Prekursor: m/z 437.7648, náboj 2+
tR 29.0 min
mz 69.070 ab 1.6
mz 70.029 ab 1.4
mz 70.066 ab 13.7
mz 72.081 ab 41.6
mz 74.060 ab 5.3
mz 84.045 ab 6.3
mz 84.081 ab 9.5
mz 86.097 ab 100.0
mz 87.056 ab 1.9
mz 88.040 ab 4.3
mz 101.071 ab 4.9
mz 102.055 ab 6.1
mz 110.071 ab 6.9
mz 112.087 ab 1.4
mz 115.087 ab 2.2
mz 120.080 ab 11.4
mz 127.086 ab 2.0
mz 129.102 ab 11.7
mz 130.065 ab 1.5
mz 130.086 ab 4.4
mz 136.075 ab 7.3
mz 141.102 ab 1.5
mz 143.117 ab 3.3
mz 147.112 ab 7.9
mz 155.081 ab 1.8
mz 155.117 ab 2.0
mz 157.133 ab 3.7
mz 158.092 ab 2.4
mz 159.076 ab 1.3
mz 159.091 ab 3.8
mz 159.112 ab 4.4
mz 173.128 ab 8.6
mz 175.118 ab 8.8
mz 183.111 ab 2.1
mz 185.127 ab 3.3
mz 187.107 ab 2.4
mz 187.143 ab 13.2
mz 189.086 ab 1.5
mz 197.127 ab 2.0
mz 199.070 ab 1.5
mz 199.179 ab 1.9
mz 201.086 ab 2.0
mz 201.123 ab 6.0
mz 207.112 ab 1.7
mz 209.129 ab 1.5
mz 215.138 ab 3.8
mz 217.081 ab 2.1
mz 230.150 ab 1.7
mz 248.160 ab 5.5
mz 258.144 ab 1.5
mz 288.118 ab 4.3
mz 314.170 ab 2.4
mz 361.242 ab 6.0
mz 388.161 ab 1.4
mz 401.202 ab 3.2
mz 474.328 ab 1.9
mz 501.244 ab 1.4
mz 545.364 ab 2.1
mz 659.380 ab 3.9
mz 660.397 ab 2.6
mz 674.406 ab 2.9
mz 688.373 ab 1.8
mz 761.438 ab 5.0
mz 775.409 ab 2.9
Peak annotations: 86.097 [immonium L/I]; 187.143 [int. LT-CO]; 129.102 [y1-H2O]; 84.081 [immonium K-NH3]; 173.128 [a2]; 147.112 [y1]; 84.045 [immonium E-H2O]; 102.055 [immonium E]; 201.123 [b2]; 361.242 [y3]; 248.160 [y2]; 74.060 [immonium T]; 761.438 [y7]; 130.086 [y1-NH3]; 288.118 [int. SEA]; 215.138 [int. LT]; 157.133 [int. AI-CO]; 185.127 [int. AI]; 401.202 [b4]; 674.406 [y6]; 314.170 [int. EAI]; 545.364 [y5]; 183.111 [b2-H2O]; 217.081 [int. SE]; 201.086 [int. EA]; 197.127 [int. LT-H2O]; 474.328 [y4]; 230.150 [y2-H2O]; 199.070 [int. SE-H2O]; 189.086 [int. SE-CO]
Suggested sequence: LSEAILTK, very strong
PTMs: none | Elemental formula: C39H71N9O13 | Calculated mass: 873.5171 Da | Precursor error: -2.4 ppm | Bonds covered: 7 of 7 | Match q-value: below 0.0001 | Precursor neutral mass: 873.515 Da | Order not fixed by the main ion series: none

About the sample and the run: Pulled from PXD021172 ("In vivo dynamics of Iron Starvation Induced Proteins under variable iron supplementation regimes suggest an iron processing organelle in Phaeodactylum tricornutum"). Organism of origin: Phaeodactylum tricornutum. Experimental condition: material: cells. Digestion was done with trypsin. What were the spectra measured on? Q Exactive Plus.